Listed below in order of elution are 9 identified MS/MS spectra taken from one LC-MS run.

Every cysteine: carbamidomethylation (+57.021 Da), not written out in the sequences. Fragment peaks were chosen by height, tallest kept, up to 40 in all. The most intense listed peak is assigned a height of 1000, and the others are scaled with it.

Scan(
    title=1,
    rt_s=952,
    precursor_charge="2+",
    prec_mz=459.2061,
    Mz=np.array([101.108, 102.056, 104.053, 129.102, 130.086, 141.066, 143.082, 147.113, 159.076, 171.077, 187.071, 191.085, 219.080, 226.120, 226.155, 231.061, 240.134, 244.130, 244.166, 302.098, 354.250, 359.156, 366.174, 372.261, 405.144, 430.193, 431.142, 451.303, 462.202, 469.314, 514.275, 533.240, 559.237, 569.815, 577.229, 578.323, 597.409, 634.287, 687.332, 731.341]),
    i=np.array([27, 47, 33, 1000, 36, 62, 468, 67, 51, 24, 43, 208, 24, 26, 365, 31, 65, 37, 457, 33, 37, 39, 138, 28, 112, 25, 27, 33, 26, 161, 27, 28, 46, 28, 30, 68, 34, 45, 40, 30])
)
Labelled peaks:
405.144 y3
533.240 y4
634.287 y5
731.341 y6
366.174 y6^2+
187.071 b2
159.076 a2
101.108 imm(K)
102.056 imm(E)
Candidate peptides:
  ADPTKPCE - probable
Chemical formula: C37H60N10O15S; Protein: Uncharacterized protein (BOX15_Mlig017599g2, A0A267DTD1); Organism: Macrostomum lignano; Observed mass: 916.398 Da

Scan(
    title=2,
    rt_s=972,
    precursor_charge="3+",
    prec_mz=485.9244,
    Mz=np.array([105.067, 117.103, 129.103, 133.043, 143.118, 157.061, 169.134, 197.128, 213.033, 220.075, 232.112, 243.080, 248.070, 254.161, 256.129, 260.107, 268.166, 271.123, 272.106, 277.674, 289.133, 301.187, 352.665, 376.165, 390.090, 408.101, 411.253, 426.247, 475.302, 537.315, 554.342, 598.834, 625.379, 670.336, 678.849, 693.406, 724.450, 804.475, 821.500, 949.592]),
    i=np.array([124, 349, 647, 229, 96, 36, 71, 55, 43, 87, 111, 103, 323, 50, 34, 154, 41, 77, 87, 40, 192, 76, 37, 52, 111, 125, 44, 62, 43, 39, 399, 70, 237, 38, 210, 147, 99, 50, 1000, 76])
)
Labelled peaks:
301.187 y3
554.342 y5
277.674 y5^2+
625.379 y6
724.450 y7
821.500 y8
411.253 y8^2+
949.592 y9
475.302 y9^2+
598.834 y11^2+
678.849 y12^2+
260.107 b2
129.103 y1-H2O
537.315 y5-NH3
804.475 y8-NH3
670.336 y12-NH3^2+
232.112 a2
169.134 internal PV-CO
197.128 internal PV
220.075 internal CS-CO
248.070 internal CS
254.161 internal PR
268.166 internal PVA
289.133 internal CK
376.165 internal SCK
390.090 internal CSC-H2O
408.101 internal CSC
133.043 imm(C(cam))
Candidate peptides:
  VCSCKPVAPRPGK - secure
Chemical formula: C61H106N20O17S2; Observed mass: 1454.751 Da

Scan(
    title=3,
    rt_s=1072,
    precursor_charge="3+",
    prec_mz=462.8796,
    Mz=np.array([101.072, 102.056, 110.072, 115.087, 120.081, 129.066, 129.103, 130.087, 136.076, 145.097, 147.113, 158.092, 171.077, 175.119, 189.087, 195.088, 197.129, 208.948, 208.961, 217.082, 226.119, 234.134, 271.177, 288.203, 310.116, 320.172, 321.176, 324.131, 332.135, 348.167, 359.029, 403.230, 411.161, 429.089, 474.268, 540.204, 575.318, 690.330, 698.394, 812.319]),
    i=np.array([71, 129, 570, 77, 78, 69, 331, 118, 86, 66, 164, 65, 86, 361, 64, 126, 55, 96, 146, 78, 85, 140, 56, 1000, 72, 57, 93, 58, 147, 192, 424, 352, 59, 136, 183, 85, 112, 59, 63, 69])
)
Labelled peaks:
175.119 y1
288.203 y2
403.230 y3
474.268 y4
575.318 y5
217.082 b2
411.161 b4
540.204 b5
812.319 b8
158.092 y1-NH3
271.177 y2-NH3
189.087 a2
195.088 internal GH
310.116 internal DGH
324.131 internal GHE
102.056 imm(E)
110.072 imm(H)
Candidate peptides:
  TDGHETGNTADLR - secure
Chemical formula: C54H87N19O24; Observed mass: 1385.617 Da

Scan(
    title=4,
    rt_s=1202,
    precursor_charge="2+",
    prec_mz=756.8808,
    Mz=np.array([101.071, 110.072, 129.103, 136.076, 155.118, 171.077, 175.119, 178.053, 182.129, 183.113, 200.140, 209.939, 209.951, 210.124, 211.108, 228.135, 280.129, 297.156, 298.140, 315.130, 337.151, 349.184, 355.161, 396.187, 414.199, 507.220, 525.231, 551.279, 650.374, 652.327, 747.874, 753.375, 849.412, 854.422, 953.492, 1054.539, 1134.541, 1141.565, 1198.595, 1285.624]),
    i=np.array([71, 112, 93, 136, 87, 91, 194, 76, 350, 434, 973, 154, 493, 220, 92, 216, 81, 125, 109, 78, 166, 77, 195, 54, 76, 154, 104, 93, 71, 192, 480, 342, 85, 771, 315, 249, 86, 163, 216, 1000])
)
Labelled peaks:
175.119 y1
349.184 y3
551.279 y5
652.327 y6
753.375 y7
854.422 y8
953.492 y9
1054.539 y10
1141.565 y11
1198.595 y12
1285.624 y13
228.135 b2
210.124 b2-H2O
211.108 b2-NH3
297.156 b3-H2O
298.140 b3-NH3
355.161 b4-NH3
101.071 a1
200.140 a2
747.874 parent-H2O^2+
Candidate peptides:
  QVSGSTVTTTTTSSR - secure
Chemical formula: C59H105N19O27; Observed mass: 1511.747 Da

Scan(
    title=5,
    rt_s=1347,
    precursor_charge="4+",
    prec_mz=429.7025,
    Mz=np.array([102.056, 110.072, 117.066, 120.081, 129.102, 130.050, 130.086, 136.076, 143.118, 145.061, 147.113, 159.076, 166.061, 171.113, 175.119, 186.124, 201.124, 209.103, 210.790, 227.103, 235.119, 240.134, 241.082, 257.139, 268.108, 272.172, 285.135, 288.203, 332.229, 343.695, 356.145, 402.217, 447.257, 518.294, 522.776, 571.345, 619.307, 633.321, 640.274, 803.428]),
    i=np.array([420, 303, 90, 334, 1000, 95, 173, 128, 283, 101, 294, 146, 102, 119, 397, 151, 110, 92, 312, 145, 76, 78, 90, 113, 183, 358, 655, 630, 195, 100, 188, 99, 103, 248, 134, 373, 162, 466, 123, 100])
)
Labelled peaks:
147.113 y1
332.229 y3
447.257 y4
518.294 y5
633.321 y6
803.428 y8
402.217 y8^2+
285.135 b2
640.274 b5
129.102 y1-H2O
130.086 y1-NH3
257.139 a2
356.145 internal PEE
102.056 imm(E)
110.072 imm(H)
120.081 imm(F)
Candidate peptides:
  FHPEEEGSGLDADGKK - secure
Chemical formula: C73H110N20O28; Observed mass: 1714.781 Da

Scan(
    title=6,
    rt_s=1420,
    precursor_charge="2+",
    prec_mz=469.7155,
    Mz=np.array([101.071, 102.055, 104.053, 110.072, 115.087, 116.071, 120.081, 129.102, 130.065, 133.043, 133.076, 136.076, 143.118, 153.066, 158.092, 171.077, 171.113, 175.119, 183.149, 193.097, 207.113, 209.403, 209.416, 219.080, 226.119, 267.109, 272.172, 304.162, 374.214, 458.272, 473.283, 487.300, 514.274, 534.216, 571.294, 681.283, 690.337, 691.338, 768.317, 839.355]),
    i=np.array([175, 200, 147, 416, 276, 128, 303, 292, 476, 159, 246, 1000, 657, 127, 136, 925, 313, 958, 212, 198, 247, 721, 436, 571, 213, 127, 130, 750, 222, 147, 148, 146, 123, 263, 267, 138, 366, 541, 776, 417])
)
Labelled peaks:
175.119 y1
304.162 y2
534.216 y4
681.283 y5
768.317 y6
839.355 y7
171.113 b2
158.092 y1-NH3
143.118 a2
102.055 imm(E)
120.081 imm(F)
Candidate peptides:
  VASFDDER - secure
Chemical formula: C39H59N11O16; Observed mass: 937.416 Da

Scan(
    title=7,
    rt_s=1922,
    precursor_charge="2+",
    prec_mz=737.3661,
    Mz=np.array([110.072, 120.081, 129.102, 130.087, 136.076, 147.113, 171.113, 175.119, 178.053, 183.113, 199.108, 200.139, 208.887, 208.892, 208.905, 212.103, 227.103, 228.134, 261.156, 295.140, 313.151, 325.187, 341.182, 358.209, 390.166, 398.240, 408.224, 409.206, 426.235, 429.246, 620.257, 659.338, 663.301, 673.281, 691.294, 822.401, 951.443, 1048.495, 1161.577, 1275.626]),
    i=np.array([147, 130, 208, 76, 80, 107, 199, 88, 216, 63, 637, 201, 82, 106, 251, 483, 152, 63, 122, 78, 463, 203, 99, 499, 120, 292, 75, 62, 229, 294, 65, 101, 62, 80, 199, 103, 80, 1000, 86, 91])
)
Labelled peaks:
147.113 y1
261.156 y2
358.209 y3
429.246 y4
659.338 y6
822.401 y7
951.443 y8
1048.495 y9
1161.577 y10
1275.626 y11
199.108 b2
313.151 b3
426.235 b4
129.102 y1-H2O
130.087 y1-NH3
341.182 y3-NH3
295.140 b3-H2O
408.224 b4-H2O
409.206 b4-NH3
171.113 a2
398.240 a4
200.139 internal NL-CO
212.103 internal PN
227.103 internal PE
228.134 internal NL
325.187 internal PNL
390.166 internal PEY
620.257 internal PEYTE
691.294 internal PEYTEA
136.076 imm(Y)
Candidate peptides:
  TPNLPEYTEAPNK - secure
Chemical formula: C65H100N16O23; Observed mass: 1472.718 Da

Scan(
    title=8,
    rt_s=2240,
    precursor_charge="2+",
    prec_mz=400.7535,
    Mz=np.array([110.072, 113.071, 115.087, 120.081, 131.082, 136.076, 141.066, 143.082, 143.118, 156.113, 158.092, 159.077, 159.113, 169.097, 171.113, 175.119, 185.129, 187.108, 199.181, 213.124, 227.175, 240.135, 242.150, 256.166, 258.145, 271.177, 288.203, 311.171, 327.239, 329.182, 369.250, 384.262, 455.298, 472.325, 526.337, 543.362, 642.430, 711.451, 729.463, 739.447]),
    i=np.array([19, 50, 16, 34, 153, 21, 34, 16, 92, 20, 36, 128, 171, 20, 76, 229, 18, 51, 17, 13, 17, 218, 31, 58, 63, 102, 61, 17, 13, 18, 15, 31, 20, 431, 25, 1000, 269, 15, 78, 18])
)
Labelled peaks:
175.119 y1
288.203 y2
472.325 y4
543.362 y5
642.430 y6
729.463 y7
159.077 b2
258.145 b3
329.182 b4
158.092 y1-NH3
271.177 y2-NH3
384.262 y3-NH3
455.298 y4-NH3
526.337 y5-NH3
711.451 y7-H2O
141.066 b2-H2O
240.135 b3-H2O
311.171 b4-H2O
131.082 a2
115.087 internal AA-CO
143.082 internal AA
143.118 internal VA-CO
159.113 internal SV-CO
169.097 internal SV-H2O
171.113 internal VA
185.129 internal AL
187.108 internal SV
199.181 internal LL-CO
227.175 internal LL
242.150 internal VAA
256.166 internal AAL
369.250 internal AALL
Candidate peptides:
  ASVAALLR - secure
Chemical formula: C35H65N11O10; Observed mass: 799.492 Da

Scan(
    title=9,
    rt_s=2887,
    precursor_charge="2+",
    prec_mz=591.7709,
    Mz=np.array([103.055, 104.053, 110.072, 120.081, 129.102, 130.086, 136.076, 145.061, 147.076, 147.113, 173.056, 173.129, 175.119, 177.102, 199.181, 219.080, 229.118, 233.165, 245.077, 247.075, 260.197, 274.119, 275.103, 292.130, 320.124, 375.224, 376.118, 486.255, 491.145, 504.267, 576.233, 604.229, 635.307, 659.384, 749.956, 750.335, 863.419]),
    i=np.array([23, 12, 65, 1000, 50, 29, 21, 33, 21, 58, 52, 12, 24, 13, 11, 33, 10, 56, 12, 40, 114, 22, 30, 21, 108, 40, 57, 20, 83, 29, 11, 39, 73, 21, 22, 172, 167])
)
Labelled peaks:
147.113 y1
260.197 y2
375.224 y3
504.267 y4
635.307 y5
750.335 y6
863.419 y7
173.056 b2
320.124 b3
129.102 y1-H2O
130.086 y1-NH3
486.255 y4-H2O
145.061 a2
292.130 a3
219.080 internal DM-CO
229.118 internal ID
245.077 internal ED
247.075 internal DM
376.118 internal DME
491.145 internal DMED
104.053 imm(M)
120.081 imm(F)
Candidate peptides:
  DGFIDMEDLK - secure
Chemical formula: C51H79N11O19S; Observed mass: 1181.527 Da

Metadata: Species sampled: Macrostomum lignano. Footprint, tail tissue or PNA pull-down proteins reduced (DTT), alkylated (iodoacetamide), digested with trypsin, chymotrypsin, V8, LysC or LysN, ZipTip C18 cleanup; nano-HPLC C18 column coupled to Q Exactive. Sample details: strain: DV1; material: tail tissue; extract: deglycosylated. Proteolytic enzyme: trypsin. Fragmentation was carried out by HCD, with Q Exactive as the instrument.